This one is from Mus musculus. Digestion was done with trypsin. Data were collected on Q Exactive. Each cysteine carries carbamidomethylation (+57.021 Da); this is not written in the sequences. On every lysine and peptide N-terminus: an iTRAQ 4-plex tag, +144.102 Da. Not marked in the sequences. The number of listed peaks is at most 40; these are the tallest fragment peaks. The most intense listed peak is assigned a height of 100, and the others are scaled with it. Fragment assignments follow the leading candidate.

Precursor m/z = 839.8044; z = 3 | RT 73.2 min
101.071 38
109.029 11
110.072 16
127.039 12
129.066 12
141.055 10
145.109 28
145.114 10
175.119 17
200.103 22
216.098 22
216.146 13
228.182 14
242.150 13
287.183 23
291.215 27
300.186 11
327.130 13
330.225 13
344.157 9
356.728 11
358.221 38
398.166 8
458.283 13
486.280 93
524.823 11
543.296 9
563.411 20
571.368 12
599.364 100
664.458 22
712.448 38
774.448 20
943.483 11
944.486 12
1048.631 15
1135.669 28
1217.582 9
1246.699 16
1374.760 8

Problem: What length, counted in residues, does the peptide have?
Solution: Its length is 20 residues.

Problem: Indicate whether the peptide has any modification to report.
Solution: None to report.

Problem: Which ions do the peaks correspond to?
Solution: 101.071 is Q immonium, 129.066 is internal-GA, 145.109 is intact tag, 200.103 is internal-AQ, 216.098 is internal-QS, 216.146 is b_1, 242.150 is internal-QL, 287.183 is b_2, 291.215 is y_1, 330.225 is a_3, 344.157 is internal-QSQ, 358.221 is b_3, 458.283 is a_4, 486.280 is b_4, 524.823 is y_7 2+, 563.411 is y_2, 571.368 is a_5, 599.364 is b_5, 664.458 is y_3, 712.448 is b_6, 1048.631 is y_7, 1135.669 is y_8, 1246.699 is y_9-NH3, 1374.760 is y_10-NH3

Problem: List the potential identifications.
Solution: {"AAAQLLQSQAQQSGAQQTKK": "near certain"}

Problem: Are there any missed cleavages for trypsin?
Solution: 1, C-terminal to K19.